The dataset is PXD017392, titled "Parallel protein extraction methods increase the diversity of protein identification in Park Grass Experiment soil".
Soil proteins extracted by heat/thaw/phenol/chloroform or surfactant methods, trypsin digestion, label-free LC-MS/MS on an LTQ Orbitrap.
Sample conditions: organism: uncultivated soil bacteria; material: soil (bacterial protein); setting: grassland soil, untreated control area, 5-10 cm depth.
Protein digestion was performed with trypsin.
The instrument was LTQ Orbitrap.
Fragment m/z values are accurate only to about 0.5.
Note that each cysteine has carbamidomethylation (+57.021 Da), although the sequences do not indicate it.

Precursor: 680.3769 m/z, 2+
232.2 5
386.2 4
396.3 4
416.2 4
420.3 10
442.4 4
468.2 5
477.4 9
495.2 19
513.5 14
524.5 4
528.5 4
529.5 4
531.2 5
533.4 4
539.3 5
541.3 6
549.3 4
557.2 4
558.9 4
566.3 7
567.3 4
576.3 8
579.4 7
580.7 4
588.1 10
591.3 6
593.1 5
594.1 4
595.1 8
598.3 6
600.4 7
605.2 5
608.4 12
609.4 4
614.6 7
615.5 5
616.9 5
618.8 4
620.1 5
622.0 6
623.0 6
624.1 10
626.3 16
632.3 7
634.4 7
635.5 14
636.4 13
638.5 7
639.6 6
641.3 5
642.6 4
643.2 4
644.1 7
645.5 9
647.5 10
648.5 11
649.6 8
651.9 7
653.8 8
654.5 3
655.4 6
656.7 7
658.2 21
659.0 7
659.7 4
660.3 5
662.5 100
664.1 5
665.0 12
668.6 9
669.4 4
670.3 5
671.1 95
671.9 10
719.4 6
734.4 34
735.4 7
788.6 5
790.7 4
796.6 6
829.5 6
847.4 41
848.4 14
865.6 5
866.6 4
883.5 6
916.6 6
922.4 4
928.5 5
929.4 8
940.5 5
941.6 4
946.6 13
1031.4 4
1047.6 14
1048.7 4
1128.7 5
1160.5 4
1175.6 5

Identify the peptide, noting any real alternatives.
#1 ALGATVIGTVGSDAK (prob. 99%)

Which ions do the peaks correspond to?
ion	m/z
y4	420.3
y5	477.4
y6	576.3
y8	734.4
y9	847.4
y10	946.6
y11	1047.6
y13	1175.6
b6	513.5
b7	626.3
b10	883.5
b11	940.5
y7-NH3	660.3
y9-H2O	829.5
b5-H2O	396.3
b6-H2O	495.2
b7-H2O	608.4
b10-H2O	865.6
a5	386.2
prec-H2O++	671.1
b7-H2O isotope	609.4
y8 isotope	735.4
y9 isotope	848.4
b10-H2O isotope	866.6
y11 isotope	1048.7

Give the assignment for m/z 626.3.
The peak at m/z 626.3 is the ion b7, which here means the first 7 residues (ALGATVI), charge 1+.

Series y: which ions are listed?
y4, y5, y6, y8, y9, y10, y11 and y13.

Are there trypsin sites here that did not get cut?
No missed cleavages.